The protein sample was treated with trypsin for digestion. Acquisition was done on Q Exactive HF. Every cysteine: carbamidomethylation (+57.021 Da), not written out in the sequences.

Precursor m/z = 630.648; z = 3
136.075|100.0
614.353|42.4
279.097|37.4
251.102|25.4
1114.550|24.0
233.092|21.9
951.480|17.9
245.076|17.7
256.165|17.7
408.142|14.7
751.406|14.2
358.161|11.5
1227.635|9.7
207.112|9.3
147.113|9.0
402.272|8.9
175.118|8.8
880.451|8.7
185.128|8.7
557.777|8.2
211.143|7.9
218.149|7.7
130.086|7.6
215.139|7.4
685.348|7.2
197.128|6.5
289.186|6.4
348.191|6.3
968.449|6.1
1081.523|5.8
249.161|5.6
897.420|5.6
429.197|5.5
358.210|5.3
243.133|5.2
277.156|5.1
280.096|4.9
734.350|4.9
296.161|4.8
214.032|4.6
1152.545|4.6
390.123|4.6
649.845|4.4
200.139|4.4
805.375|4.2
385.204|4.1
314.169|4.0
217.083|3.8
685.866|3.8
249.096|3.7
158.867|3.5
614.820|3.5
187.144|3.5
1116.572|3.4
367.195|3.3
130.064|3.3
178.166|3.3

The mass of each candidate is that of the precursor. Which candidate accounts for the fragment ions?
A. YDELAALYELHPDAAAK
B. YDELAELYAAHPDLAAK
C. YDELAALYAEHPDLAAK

Option C: YDELAALYAEHPDLAAK.

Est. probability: 99%
Peak assignments:
  147.113 y1
  218.149 y2
  289.186 y3
  402.272 y4
  614.353 y6
  751.406 y7
  880.451 y8
  951.480 y9
  1114.550 y10
  557.777 y10++
  1227.635 y11
  649.845 y12++
  685.348 y13++
  279.097 b2
  408.142 b3
  130.086 y1-NH3
  200.139 y2-H2O
  390.123 b3-H2O
  251.102 a2
  185.128 LA internal
  215.139 EL-CO internal
  217.083 DE-CO internal
  243.133 EL internal
  245.076 DE internal
  249.161 LY-CO internal
  256.165 LAA internal
  277.156 LY internal
  296.161 ELA-H2O internal
  314.169 ELA internal
  348.191 ALY internal
  358.161 DEL internal
  385.204 ELAA internal
  429.197 DELA internal
  136.075 Y immonium